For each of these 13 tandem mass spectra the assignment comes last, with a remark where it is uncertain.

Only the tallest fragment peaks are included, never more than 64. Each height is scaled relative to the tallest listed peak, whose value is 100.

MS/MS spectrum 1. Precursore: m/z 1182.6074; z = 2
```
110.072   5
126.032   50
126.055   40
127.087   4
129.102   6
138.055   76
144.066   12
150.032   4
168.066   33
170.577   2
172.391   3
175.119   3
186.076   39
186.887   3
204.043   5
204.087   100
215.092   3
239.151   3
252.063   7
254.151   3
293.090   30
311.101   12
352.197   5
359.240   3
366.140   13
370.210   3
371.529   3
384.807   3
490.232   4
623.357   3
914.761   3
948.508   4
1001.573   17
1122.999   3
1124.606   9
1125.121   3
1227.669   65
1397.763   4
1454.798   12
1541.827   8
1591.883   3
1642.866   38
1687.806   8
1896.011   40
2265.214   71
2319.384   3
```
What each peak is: 175.119 = y1+ +R | 1001.573 = y10+ | 1227.669 = y12+ +PE | 1397.763 = y14+ +GL | 1454.798 = y15+ +G | 1541.827 = y16+ +S | 1642.866 = y17+ +T | 1896.011 = y20+ +PGV | 948.508 = y20++ | 370.210 = b4-H3PO4+ | 623.357 = b7-H3PO4+ | 254.151 = int(PGV)
Peptide call: KAST(+79.97)PGVTSGGLPEGLSSGLAQLR selected as M+1
Estimated confidence: 0.70
Runners-up: KAS(+79.97)TPGVTSGGLPEGLSSGLAQLR selected as M+1 - 0.20
Localization is not certain.

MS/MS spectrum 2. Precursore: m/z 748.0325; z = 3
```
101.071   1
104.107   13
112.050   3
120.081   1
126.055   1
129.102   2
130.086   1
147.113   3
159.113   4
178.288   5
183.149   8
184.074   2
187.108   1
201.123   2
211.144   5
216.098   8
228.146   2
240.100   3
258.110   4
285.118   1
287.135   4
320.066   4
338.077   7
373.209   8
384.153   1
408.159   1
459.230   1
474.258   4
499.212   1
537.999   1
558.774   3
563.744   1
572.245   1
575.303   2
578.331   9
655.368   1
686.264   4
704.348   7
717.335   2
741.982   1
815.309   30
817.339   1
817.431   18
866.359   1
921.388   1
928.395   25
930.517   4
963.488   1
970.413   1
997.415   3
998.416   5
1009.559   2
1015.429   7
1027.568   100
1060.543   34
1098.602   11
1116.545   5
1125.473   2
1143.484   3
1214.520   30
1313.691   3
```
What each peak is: 147.113 = y1+ +K | 373.209 = y3+ +PE | 187.108 = y3++ | 474.258 = y4+ +T | 575.303 = y5+ +T | 704.348 = y6+ +E | 817.431 = y7+ +L | 930.517 = y8+ +I | 1027.568 = y9+ +P | 1098.602 = y10+ +A | 1313.691 = y12+ +SQ | 228.146 = b2+ +RA | 686.264 = b5+ +S(+79.97)QY | 815.309 = b6+ +E | 408.159 = b6++ | 928.395 = b7+ +I | 1015.429 = b8+ +S | 1143.484 = b9+ +Q | 572.245 = b9++ | 1214.520 = b10+ +A | 129.102 = y1-H2O+ | 130.086 = y1-NH3+ | 1009.559 = y9-H2O+ | 717.335 = b6-H3PO4+ | 997.415 = b8-H2O+ | 459.230 = b8-H3PO4++ | 499.212 = b8-H2O++ | 1125.473 = b9-H2O+ | 1116.545 = b10-H3PO4+ | 558.774 = b10-H3PO4++ | 183.149 = int(PI-CO) | 201.123 = int(IS) | 211.144 = int(PI) | 216.098 = int(SQ) | 287.135 = int(SQA) | 655.368 = int(PILETT) | 101.071 = imm(Q) | 998.416 = b8-H2O+ M+1
Peptide call: RAS(+79.97)QYEISQAPILETTPEK selected as M+1
Estimated confidence: 0.98
Chemical formula: C94H154N25O36P
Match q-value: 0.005
Stretches of unproven order: R1-A2, S3-Y5, P17-E18

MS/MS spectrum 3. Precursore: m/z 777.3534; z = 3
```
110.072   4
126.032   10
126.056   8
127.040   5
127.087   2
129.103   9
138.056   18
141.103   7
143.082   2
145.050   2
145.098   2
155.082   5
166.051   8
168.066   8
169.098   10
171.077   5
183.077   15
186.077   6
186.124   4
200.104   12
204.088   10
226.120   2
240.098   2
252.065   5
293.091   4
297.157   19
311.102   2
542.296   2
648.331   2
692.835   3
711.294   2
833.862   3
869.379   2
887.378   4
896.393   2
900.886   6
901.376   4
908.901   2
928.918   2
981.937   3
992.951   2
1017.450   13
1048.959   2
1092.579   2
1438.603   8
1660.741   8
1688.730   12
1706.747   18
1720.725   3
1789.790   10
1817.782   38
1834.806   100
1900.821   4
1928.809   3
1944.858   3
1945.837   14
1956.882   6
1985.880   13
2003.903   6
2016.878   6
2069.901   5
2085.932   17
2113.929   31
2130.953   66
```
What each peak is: 1688.730 = y14+ | 908.901 = y15++ +Q | 1944.858 = y16+ +Q | 240.098 = b3-NH3+
Peptide call: AGQQQQPPDVEM(+15.99)RDDEVSQR selected as M+1
Estimated confidence: 0.35
Runners-up: AGQQQQP(+15.99)PDVEMRDDEVSQR selected as M+1 - 0.10; AGQQQQPP(+15.99)DVEMRDDEVSQR selected as M+1 - 0.10; something else - 0.45
Localization is not certain.

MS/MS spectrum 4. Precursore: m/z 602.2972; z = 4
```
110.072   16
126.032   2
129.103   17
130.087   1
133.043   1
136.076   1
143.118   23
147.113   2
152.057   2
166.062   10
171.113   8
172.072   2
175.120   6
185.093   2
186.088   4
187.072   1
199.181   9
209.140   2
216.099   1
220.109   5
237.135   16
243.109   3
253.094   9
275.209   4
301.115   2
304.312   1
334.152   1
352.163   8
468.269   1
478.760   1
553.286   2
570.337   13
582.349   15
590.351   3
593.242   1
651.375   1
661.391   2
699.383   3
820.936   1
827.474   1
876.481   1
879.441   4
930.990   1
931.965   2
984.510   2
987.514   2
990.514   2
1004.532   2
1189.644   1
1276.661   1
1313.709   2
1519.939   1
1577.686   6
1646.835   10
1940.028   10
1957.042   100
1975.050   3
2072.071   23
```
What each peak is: 147.113 = y1+ +K | 275.209 = y2+ +K | 590.351 = y5+ +SEV | 661.391 = y6+ +A | 1004.532 = y9+ +EDV | 1189.644 = y11+ +GK | 1276.661 = y12+ +S | 1646.835 = y16+ | 931.965 = y18++ +SQ(+0.98) | 171.113 = b2+ +GL | 129.103 = y1-H2O+ | 130.087 = y1-NH3+ | 987.514 = y9-NH3+ | 879.441 = y17-H2O++ | 143.118 = a2+
Peptide call: GLADGQSQ(+0.98)GGQQSGKEDVASEVKK selected as M+2
Estimated confidence: 0.60
Runners-up: GLADGQ(+0.98)SQGGQQSGKEDVASEVKK selected as M+2 - 0.10; GLADGQSQGGQ(+0.98)QSGKEDVASEVKK selected as M+2 - 0.10; GLADGQSQGGQQ(+0.98)SGKEDVASEVKK selected as M+2 - 0.10

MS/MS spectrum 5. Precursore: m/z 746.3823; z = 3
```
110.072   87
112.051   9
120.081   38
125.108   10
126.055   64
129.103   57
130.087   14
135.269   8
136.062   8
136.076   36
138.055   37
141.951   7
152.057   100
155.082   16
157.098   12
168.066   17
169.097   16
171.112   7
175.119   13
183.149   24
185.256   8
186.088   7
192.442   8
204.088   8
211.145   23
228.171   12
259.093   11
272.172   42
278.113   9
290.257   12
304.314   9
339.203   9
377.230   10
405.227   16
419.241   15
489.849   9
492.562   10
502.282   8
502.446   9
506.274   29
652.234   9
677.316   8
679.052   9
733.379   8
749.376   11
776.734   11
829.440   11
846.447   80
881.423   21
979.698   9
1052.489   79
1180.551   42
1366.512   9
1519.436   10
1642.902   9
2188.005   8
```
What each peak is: 175.119 = y1+ +R | 272.172 = y2+ +P | 419.241 = y3+ +F | 506.274 = y4+ +S | 881.423 = y7+ +NNF | 1052.489 = y9+ +GN | 1180.551 = y10+ +Q | 155.082 = b2+ +GP | 405.227 = b4+ +LH | 502.282 = b5+ +P | 846.447 = b9+ | 749.376 = y6-H2O+ | 377.230 = a4+ | 183.149 = int(PL-CO) | 186.088 = int(QG) | 211.145 = int(PL) | 339.203 = int(PLQ) | 110.072 = imm(H) | 120.081 = imm(F)
Peptide call: GPLHPTGSVPLQGNNNFSFPR selected as M+1
Estimated confidence: 0.99
Chemical formula: C100H150N30O29
Stretches of unproven order: G1-P2, L3-H4, T6-V9, P10-L11, G13-N14, N15-F17

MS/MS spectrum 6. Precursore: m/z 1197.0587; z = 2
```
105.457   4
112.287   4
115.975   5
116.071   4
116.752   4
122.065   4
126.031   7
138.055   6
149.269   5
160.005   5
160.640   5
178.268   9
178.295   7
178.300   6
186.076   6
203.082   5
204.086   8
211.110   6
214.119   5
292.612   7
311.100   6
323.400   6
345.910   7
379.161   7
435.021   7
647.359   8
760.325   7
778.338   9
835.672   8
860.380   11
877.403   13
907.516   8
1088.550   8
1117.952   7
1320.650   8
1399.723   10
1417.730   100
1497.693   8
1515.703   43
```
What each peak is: 1088.550 = y10+ | 1515.703 = y15+ | 379.161 = b3+ +TYN | 778.338 = b7+ | 877.403 = b8+ +V | 1417.730 = y15-H3PO4+ | 1497.693 = y15-H2O+ | 760.325 = b7-H2O+ | 860.380 = b8-NH3+ | 214.119 = int(NV)
Peptide call: TYNVDGQVPDSAGTATALFT(+79.97)GVK selected as M+1
Estimated confidence: 0.25
Runners-up: TYNVDGQVPDS(+79.97)AGTATALFTGVK selected as M+1 - 0.15; TYNVDGQVPDSAGT(+79.97)ATALFTGVK selected as M+1 - 0.10; TYNVDGQVPDSAGTAT(+79.97)ALFTGVK selected as M+1 - 0.05; something else - 0.45
Localization is not certain.

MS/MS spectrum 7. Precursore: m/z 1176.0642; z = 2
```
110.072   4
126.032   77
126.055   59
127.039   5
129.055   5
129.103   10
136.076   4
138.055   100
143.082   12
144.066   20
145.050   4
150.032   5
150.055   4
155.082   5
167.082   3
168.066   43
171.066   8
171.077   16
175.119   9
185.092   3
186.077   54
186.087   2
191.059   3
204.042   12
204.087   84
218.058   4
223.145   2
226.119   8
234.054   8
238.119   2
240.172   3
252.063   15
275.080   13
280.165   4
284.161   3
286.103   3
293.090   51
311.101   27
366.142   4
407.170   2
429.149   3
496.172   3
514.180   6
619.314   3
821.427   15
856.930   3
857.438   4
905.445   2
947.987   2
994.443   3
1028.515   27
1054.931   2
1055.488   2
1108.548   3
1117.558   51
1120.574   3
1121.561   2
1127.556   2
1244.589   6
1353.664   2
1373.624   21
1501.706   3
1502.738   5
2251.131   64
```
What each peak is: 175.119 = y1+ +R | 1028.515 = y10+ | 1244.589 = y12+ +ES | 1373.624 = y13+ +E
Peptide call: EEVLS(+79.97)PLKEESPSPASTANQR selected as M+2
Estimated confidence: 0.40
Runners-up: something else - 0.60

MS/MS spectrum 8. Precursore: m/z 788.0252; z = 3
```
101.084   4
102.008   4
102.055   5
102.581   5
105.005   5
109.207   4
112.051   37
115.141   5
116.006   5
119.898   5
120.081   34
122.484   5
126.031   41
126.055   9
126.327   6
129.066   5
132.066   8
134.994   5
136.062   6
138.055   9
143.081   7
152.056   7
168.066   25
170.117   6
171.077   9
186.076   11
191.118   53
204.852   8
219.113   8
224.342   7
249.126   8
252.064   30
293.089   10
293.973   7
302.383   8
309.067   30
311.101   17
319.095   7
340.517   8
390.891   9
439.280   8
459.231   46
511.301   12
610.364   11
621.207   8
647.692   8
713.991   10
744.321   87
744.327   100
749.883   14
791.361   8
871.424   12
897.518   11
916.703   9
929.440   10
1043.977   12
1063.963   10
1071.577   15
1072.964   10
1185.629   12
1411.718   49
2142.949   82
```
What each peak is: 511.301 = y4+ | 610.364 = y5+ +V | 897.518 = y8+ +SSI | 1071.577 = y10+ +SS | 1185.629 = y11+ +N | 1411.718 = y13+ +PE | 749.883 = y14++ +S | 871.424 = y16++ +NE | 2142.949 = y20+ | 219.113 = b2+ +AF | 191.118 = a2+ | 102.055 = imm(E) | 120.081 = imm(F)
Peptide call: AFGDNDNESPENSSSSIVHNIK selected as M+1
Estimated confidence: 0.90
Chemical formula: C97H149N29O40
Stretches of unproven order: A1-F2, G3-D6, N7-E8, P10-E11, S15-I17, H19-K22

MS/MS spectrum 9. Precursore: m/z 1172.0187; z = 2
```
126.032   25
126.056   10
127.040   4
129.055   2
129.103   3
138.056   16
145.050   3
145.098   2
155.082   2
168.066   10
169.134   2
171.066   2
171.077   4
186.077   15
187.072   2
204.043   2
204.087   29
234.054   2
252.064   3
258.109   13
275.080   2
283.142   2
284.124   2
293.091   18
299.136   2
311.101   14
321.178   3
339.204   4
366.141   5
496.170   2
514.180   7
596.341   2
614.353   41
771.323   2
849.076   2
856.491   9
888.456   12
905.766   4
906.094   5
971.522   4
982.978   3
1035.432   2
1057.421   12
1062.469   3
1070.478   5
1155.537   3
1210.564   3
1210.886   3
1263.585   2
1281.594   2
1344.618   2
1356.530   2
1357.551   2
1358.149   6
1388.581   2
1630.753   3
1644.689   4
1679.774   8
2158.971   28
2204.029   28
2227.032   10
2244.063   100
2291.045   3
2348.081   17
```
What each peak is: 321.178 = y3+ +SSK | 614.353 = y6+ +PPV | 856.491 = y9+ +GGK | 971.522 = y10+ +D | 129.103 = y1-H2O+ | 596.341 = y6-H2O+ | 1062.469 = y20-H2O++ | 1388.581 = b13-H3PO4+
Peptide call: ISQSSEGS(+79.97)QNC(+57.02)IDGGKPPVSSK selected as M+1
Estimated confidence: 0.25
Runners-up: IS(+79.97)QSSEGSQNC(+57.02)IDGGKPPVSSK selected as M+1 - 0.15; ISQS(+79.97)SEGSQNC(+57.02)IDGGKPPVSSK selected as M+1 - 0.10; ISQSS(+79.97)EGSQNC(+57.02)IDGGKPPVSSK selected as M+1 - 0.10; something else - 0.40
Localization is not certain.

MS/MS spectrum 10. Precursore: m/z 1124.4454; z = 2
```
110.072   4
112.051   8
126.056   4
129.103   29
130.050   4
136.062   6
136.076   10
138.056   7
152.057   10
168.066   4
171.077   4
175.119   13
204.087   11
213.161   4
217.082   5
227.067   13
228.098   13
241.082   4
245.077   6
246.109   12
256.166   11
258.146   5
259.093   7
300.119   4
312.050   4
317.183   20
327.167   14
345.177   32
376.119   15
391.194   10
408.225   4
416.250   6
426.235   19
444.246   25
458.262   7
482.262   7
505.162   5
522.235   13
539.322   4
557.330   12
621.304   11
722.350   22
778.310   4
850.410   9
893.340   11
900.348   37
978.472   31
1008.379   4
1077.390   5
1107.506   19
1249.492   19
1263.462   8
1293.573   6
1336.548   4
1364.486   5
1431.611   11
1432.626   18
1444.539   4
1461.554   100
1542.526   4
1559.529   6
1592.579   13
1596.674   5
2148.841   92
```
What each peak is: 778.310 = y6+ | 893.340 = y7+ +D | 1559.529 = y13+ | 246.109 = b3+ +STG | 345.177 = b4+ +V | 444.246 = b5+ +V | 557.330 = b6+ +I | 129.103 = y1-H2O+ | 258.146 = y2-H2O+ | 1077.390 = y9-H3PO4+ | 1263.462 = y11-H3PO4+ | 1461.554 = y13-H3PO4+ | 1592.579 = y14-H3PO4+ | 171.077 = b2-H2O+ | 228.098 = b3-H2O+ | 327.167 = b4-H2O+ | 426.235 = b5-H2O+ | 539.322 = b6-H2O+ | 1336.548 = b13-H2O+ | 317.183 = a4+ | 416.250 = a5+ | 256.166 = int(GVV)
Peptide call: STGVVIMPTGES(+79.97)DDEEDEEK selected as M+1
Estimated confidence: 0.95
Chemical formula: C87H140N21O44PS
Stretches of unproven order: S1-G3, P8-D13, E15-K20

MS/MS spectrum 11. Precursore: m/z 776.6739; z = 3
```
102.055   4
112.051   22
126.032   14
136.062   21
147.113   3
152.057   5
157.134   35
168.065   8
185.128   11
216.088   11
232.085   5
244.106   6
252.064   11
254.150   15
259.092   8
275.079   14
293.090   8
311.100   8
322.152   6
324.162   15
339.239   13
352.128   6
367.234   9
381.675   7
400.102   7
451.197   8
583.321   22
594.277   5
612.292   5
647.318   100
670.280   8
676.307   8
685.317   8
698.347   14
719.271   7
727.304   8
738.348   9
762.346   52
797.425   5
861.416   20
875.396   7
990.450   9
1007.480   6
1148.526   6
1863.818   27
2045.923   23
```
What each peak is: 322.152 = y2+ +M(+15.99)R | 451.197 = y3+ +E | 647.318 = y5+ +PV | 324.162 = y5++ | 762.346 = y6+ +D | 381.675 = y6++ | 861.416 = y7+ +V | 990.450 = y8+ +E | 1148.526 = y10+ +GT | 1863.818 = y16+ | 185.128 = b2+ +AI | 352.128 = b3+ +S(+79.97) | 583.321 = y5-CH4SO+ | 698.347 = y6-CH4SO+ | 2045.923 = y18-H3PO4+ | 254.150 = b3-H3PO4+ | 367.234 = b4-H3PO4+ | 685.317 = b13-H3PO4++ | 157.134 = a2+ | 102.055 = imm(E)
Peptide call: AIS(+79.97)IDNKENN(+0.98)GTEVDPVEM(+15.99)R
Estimated confidence: 0.70
Runners-up: AIS(+79.97)IDNKEN(+0.98)NGTEVDPVEM(+15.99)R - 0.10; AIS(+79.97)IDN(+0.98)KENNGTEVDPVEM(+15.99)R - 0.10

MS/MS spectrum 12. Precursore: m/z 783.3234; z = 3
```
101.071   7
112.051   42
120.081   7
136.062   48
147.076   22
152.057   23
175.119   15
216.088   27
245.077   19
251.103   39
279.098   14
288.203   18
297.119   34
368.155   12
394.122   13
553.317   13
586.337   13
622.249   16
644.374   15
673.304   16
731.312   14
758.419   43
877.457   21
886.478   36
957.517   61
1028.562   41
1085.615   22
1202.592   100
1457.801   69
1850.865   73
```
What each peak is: 175.119 = y1+ +R | 288.203 = y2+ +L | 644.374 = y5+ +DQI | 758.419 = y6+ +N | 886.478 = y7+ +Q | 957.517 = y8+ +A | 1028.562 = y9+ +A | 279.098 = b2+ +DY | 394.122 = b3+ +D | 251.103 = a2+ | 101.071 = imm(Q)
Peptide call: DYDEVAS(+79.97)DDETAAQNDQILR
Estimated confidence: 0.80
Runners-up: DYDEVASDDET(+79.97)AAQNDQILR - 0.10
Localization is not certain.

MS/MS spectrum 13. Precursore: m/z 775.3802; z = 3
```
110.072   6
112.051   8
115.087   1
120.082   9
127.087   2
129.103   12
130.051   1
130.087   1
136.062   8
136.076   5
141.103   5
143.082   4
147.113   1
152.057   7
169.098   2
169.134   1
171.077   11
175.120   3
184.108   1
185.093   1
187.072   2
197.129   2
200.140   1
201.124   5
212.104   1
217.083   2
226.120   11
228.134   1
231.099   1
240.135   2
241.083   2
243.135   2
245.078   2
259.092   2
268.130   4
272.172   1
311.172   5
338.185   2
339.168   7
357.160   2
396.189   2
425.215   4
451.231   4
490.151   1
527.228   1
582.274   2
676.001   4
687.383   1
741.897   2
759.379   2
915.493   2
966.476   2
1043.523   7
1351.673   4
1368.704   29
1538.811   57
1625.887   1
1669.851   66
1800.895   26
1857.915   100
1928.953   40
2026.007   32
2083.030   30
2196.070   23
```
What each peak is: 175.120 = y1+ +R | 272.172 = y2+ +P | 759.379 = y7+ | 1368.704 = y13+ | 1538.811 = y15+ +GL | 1669.851 = y16+ +M | 1800.895 = y17+ +M | 1857.915 = y18+ +G | 1928.953 = y19+ +A | 2026.007 = y20+ +P | 2083.030 = y21+ +G | 2196.070 = y22+ +P(+15.99) | 396.189 = b5+ | 425.215 = y4-NH3+ | 1351.673 = y13-NH3+ | 141.103 = int(PA-CO) | 143.082 = int(P(+15.99)G-CO) | 169.098 = int(PA) | 171.077 = int(P(+15.99)G) | 185.093 = int(AP(+15.99)) | 226.120 = int(GPA) | 268.130 = int(P(+15.99)GP) | 339.168 = int(AP(+15.99)GP) | 357.160 = int(PAGM) | 527.228 = int(P(+15.99)GPAGM) | 120.082 = imm(F)
Peptide call: GAP(+15.99)GPAGMMGLP(+15.99)GRP(+15.99)GLP(+15.99)GFP(+15.99)GPR
Estimated confidence: 0.30
Runners-up: GAPGPAGM(+15.99)MGLP(+15.99)GRP(+15.99)GLP(+15.99)GFP(+15.99)GPR - 0.15; GAPGPAGMM(+15.99)GLP(+15.99)GRP(+15.99)GLP(+15.99)GFP(+15.99)GPR - 0.10; GAPGP(+15.99)AGMMGLP(+15.99)GRP(+15.99)GLP(+15.99)GFP(+15.99)GPR - 0.10; something else - 0.35
Localization is not certain.

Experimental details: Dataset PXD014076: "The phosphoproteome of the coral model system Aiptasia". Origin (species): Exaiptasia diaphana. Proteins were proteolysed with trypsin. Peaks come from MaxQuant's processed lists, in which most multiply charged fragments are given as 1+.